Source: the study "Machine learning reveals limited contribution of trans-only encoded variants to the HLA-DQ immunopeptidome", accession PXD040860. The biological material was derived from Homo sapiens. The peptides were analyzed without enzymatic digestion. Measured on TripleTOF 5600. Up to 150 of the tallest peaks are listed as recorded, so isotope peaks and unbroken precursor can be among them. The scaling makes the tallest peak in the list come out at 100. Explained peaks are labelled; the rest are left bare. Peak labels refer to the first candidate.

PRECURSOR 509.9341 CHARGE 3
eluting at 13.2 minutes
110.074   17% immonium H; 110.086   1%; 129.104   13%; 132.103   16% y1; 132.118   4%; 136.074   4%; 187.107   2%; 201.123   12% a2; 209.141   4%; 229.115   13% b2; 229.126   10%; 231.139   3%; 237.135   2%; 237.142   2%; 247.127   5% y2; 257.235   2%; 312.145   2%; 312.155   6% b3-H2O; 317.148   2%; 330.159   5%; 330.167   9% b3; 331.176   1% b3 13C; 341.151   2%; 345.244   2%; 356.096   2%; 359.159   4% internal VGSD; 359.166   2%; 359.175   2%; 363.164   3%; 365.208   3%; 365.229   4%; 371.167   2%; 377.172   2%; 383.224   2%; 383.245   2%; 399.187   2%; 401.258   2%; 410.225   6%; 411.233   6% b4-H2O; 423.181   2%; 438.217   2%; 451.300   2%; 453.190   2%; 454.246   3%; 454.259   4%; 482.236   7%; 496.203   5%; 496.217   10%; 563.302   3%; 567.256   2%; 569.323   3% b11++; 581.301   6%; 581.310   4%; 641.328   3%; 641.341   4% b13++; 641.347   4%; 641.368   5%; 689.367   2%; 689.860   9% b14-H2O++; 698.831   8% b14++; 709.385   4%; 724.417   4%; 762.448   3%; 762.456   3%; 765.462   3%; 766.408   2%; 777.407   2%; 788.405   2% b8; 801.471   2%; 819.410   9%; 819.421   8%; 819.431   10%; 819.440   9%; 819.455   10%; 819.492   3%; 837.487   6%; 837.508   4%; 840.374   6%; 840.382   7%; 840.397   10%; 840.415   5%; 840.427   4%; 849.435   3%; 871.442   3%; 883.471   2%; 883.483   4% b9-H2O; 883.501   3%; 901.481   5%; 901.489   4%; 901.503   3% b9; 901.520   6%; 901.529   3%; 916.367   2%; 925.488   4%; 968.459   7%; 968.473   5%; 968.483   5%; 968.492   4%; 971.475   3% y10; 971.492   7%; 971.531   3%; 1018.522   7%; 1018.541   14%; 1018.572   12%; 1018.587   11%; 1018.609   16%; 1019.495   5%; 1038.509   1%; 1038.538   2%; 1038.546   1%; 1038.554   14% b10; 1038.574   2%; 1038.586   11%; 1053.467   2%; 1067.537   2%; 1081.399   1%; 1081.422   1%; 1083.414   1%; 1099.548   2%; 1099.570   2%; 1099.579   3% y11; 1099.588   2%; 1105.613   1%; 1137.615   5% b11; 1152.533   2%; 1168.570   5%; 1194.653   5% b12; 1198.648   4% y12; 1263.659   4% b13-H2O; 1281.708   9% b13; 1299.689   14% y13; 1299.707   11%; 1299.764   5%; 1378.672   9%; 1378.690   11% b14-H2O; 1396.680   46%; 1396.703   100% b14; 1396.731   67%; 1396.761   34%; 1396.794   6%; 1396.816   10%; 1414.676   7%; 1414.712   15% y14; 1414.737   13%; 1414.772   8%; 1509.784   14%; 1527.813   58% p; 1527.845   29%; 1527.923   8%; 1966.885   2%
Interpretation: LDTVKGSSLHVGSDL
Reliability: 0.99
Alternative assignments: none found
Modified residues: none
Calculated mass: 1526.7940 Da
Backbone bonds with an ion: 12 of 14
Protein: Plexin-B2 (PLXNB2, O15031)
Organism: Homo sapiens